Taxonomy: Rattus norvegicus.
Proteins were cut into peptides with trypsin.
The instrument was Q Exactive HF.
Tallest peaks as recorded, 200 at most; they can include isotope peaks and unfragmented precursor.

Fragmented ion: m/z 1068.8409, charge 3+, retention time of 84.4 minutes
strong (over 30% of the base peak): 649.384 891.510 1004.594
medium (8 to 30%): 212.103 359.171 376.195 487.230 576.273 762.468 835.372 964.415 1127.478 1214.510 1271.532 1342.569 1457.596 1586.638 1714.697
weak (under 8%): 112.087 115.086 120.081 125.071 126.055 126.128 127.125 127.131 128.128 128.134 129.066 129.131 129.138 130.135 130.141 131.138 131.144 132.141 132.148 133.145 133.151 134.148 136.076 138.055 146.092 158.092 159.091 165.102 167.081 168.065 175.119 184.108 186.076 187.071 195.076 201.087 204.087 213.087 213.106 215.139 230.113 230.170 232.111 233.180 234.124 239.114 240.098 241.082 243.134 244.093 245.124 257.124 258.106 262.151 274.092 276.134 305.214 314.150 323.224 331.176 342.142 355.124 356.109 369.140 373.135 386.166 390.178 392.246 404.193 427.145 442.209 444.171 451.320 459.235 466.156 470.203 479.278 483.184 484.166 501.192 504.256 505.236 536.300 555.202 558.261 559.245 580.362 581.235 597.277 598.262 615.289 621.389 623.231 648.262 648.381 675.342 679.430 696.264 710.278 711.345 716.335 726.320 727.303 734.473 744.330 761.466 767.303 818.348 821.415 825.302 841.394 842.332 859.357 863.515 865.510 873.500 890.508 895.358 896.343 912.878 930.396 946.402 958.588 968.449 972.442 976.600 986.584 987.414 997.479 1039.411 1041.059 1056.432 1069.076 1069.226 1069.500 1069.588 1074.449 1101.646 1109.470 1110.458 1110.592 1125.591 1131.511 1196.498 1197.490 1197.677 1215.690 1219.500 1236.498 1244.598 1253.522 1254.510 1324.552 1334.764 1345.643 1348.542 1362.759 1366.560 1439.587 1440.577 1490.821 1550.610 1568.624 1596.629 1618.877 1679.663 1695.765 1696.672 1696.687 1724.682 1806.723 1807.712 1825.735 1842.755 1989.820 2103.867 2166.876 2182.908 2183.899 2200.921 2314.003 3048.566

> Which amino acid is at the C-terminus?
R (arginine).

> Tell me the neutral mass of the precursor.
3203.501 Da [(m/z − 1.00728) × 3].

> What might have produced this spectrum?
  (+304.21)-SSGILEIPNFQQEDAGSYEC(+57.02)VAENSR [99%]

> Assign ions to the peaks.
- 112.087: immonium R-NH3
- 120.081: immonium F
- 126.128: reporter
- 127.125: reporter
- 127.131: reporter
- 128.128: reporter
- 128.134: reporter
- 129.066: int AG
- 129.131: reporter
- 129.138: reporter
- 130.135: reporter
- 130.141: reporter
- 131.138: reporter
- 131.144: reporter
- 132.141: reporter
- 132.148: reporter
- 133.145: reporter
- 133.151: reporter
- 134.148: reporter
- 136.076: immonium Y
- 158.092: y(1)-NH3
- 175.119: y(1)
- 184.108: int PN-CO
- 187.071: int DA
- 201.087: int AE
- 212.103: int PN
- 213.106: int PN 13C
- 215.139: int LE-CO
- 230.113: int QE-CO
- 240.098: int QE-H2O
- 243.134: int LE
- 244.093: int EN
- 245.124: y(2)-NH3
- 257.124: int QQ
- 258.106: int QE
- 262.151: y(2)
- 276.134: int FQ
- 305.214: tag ion
- 355.124: int QED-H2O
- 359.171: y(3)-NH3
- 373.135: int QED
- 376.195: y(3)
- 386.166: int QQE
- 390.178: int NFQ
- 392.246: b(1)
- 404.193: int FQQ
- 444.171: int QEDA
- 479.278: b(2)
- 487.230: y(4)-H2O
- 501.192: int QQED
- 505.236: y(4)
- 536.300: b(3)
- 558.261: y(5)-H2O
- 559.245: y(5)-NH3
- 576.273: y(5)
- 615.289: int PNFQQ
- 621.389: a(4)
- 649.384: b(4)
- 675.342: y(6)
- 734.473: a(5)
- 744.330: int PNFQQE
- 762.468: b(5)
- 818.348: y(7)-NH3
- 835.372: y(7)
- 863.515: a(6)
- 873.500: b(6)-H2O
- 891.510: b(6)
- 912.878: y(16)-H2O++
- 946.402: y(8)-H2O
- 964.415: y(8)
- 976.600: a(7)
- 986.584: b(7)-H2O
- 1004.594: b(7)
- 1101.646: b(8)
- 1109.470: y(9)-H2O
- 1110.458: y(9)-NH3
- 1127.478: y(9)
- 1196.498: y(10)-H2O
- 1197.677: b(9)-H2O
- 1214.510: y(10)
- 1215.690: b(9)
- 1253.522: y(11)-H2O
- 1254.510: y(11)-NH3
- 1271.532: y(11)
- 1324.552: y(12)-H2O
- 1334.764: a(10)
- 1342.569: y(12)
- 1362.759: b(10)
- 1439.587: y(13)-H2O
- 1440.577: y(13)-NH3
- 1457.596: y(13)
- 1490.821: b(11)
- 1568.624: y(14)-H2O
- 1586.638: y(14)
- 1618.877: b(12)
- 1696.687: y(15)-H2O
- 1714.697: y(15)
- 1825.735: y(16)-NH3
- 1842.755: y(16)
- 1989.820: y(17)
- 2103.867: y(18)
- 2182.908: y(19)-H2O
- 2183.899: y(19)-NH3
- 2200.921: y(19)
- 2314.003: y(20)

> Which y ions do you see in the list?
y1, y2, y3, y4, y5, y6, y7, y8, y9, y10, y11, y12, y13, y14, y15, y16, y17, y18, y19 and y20.

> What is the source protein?
Contactin-4 (Cntn4, Q62845), residues 276 to 301.

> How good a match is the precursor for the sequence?
Error in ppm: +0.2 (calculated m/z 1068.8407).